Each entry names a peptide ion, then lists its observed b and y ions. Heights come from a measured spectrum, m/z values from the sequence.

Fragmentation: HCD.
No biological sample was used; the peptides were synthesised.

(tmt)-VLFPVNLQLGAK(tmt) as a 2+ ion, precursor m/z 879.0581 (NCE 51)
329.239[999] (b1)
376.276[130] (y1)
442.323[490] (b2)
447.313[50] (y2)
504.334[100] (y3)
589.391[200] (b3)
617.418[50] (y4)
686.444[10] (b4)
745.477[10] (y5)
785.512[20] (b5)
899.555[10] (b6)

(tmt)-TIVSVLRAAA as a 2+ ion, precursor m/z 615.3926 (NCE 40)
161.092[200] (y2)
331.218[859] (b1)
388.230[100] (y4)
444.302[599] (b2)
499.832[669] (b7²⁺)
501.314[140] (y5)
535.350[110] (b8²⁺)
543.370[549] (b3)
570.869[180] (b9²⁺)
600.383[140] (y6)
630.402[999] (b4)
687.415[440] (y7)
729.471[999] (b5)
786.483[559] (y8)
842.555[370] (b6)
899.567[539] (y9)

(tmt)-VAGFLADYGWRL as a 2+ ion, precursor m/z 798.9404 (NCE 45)
132.102[30] (y1)
288.203[130] (y2)
329.239[999] (b1)
400.276[450] (b2)
457.297[629] (b3)
474.282[40] (y3)
531.304[80] (y4)
604.366[759] (b4)
694.367[689] (y5)
717.450[280] (b5)
788.487[110] (b6)
809.394[30] (y6)
880.431[40] (y7)
903.514[360] (b7)
993.515[30] (y8)
1066.577[30] (b8)
1123.599[40] (b9)
1197.605[20] (y10)
1268.642[30] (y11)
1309.678[10] (b10)

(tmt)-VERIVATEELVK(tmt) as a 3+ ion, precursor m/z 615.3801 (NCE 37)
307.695[170] (b3²⁺)
329.239[90] (b1)
364.237[50] (b4²⁺)
376.276[999] (y1)
413.771[60] (b5²⁺)
449.290[90] (b6²⁺)
458.281[80] (b2)
475.344[669] (y2)
499.813[70] (b7²⁺)
564.335[310] (b8²⁺)
588.428[430] (y3)
615.879[470] (y9²⁺)
628.856[769] (b9²⁺)
685.398[410] (b10²⁺)
693.930[80] (y10²⁺)
717.471[240] (y4)
734.932[210] (b11²⁺)
758.451[70] (y11²⁺)
846.513[350] (y5)
947.561[70] (y6)
1018.598[60] (y7)
1117.667[30] (y8)
1127.662[30] (b8)
1256.705[60] (b9)

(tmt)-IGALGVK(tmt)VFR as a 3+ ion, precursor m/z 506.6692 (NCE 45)
175.119[999] (y1)
322.187[160] (y2)
343.254[310] (b1)
389.760[30] (y4²⁺)
400.276[460] (b2)
421.256[140] (y3)
439.295[20] (y5²⁺)
467.805[80] (y6²⁺)
471.313[949] (b3)
524.347[60] (y7²⁺)
549.376[649] (b7²⁺)
559.866[30] (y8²⁺)
584.397[320] (b4)
588.377[240] (y9²⁺)
598.910[60] (b8²⁺)
641.418[759] (b5)
740.487[270] (b6)
778.514[130] (y4)
877.582[40] (y5)
934.604[220] (y6)
1047.688[120] (y7)
1118.725[70] (y8)
1175.746[360] (y9)

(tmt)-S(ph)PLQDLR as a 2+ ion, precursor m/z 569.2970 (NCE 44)
175.119[310] (y1)
288.203[999] (y2)
397.169[120] (b1)
403.230[20] (y3)
531.289[20] (y4)
607.305[20] (b3)
644.373[20] (y5)
741.425[100] (y6)
850.391[20] (b5)

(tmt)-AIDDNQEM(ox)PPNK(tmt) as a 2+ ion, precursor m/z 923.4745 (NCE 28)
301.207[150] (b1)
376.276[170] (y1)
414.291[180] (b2)
490.319[30] (y2)
529.318[420] (b3)
587.371[110] (y3)
644.345[460] (b4)
684.424[999] (y4)
758.388[60] (b5)
773.374[10] (y11²⁺)
831.460[110] (y5)
886.447[80] (b6)
960.502[30] (y6)
1015.489[130] (b7)
1088.561[10] (y7)
1162.525[180] (b8)
1202.604[70] (y8)
1317.631[40] (y9)

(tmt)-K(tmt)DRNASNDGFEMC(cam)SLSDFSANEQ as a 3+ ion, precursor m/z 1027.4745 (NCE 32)
147.076[410] (y1)
276.119[120] (y2)
294.218[20] (b1²⁺)
351.731[290] (b2²⁺)
390.162[170] (y3)
429.782[30] (b3²⁺)
461.199[60] (y4)
486.803[40] (b4²⁺)
522.322[30] (b5²⁺)
548.231[50] (y5)
565.838[30] (b6²⁺)
587.428[90] (b1)
622.859[100] (b7²⁺)
680.373[999] (b8²⁺)
695.299[30] (y6)
702.455[230] (b2)
708.883[100] (b9²⁺)
782.418[300] (b10²⁺)
846.939[569] (b11²⁺)
912.459[270] (b12²⁺)
992.474[150] (b13²⁺)
1035.990[280] (b14²⁺)
1092.533[260] (b15²⁺)
1136.049[130] (b16²⁺)
1193.562[679] (b17²⁺)
1267.096[120] (b18²⁺)
1310.612[120] (b19²⁺)
1346.131[80] (b20²⁺)
1359.738[130] (b8)

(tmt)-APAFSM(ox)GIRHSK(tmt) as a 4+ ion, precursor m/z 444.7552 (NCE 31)
300.687[11] (y3²⁺)
301.207[315] (b1)
358.541[42] (y7³⁺)
376.276[126] (y1)
378.738[42] (y4²⁺)
387.552[105] (y8³⁺)
398.260[42] (b2)
435.280[53] (y5²⁺)
436.575[32] (y9³⁺)
463.308[84] (y2)
463.790[620] (y6²⁺)
469.297[999] (b3)
537.308[294] (y7²⁺)
580.824[620] (y8²⁺)
588.823[42] (b9²⁺)
600.367[53] (y3)
616.366[273] (b4)
654.358[84] (y9²⁺)
689.877[11] (y10²⁺)
703.398[53] (b5)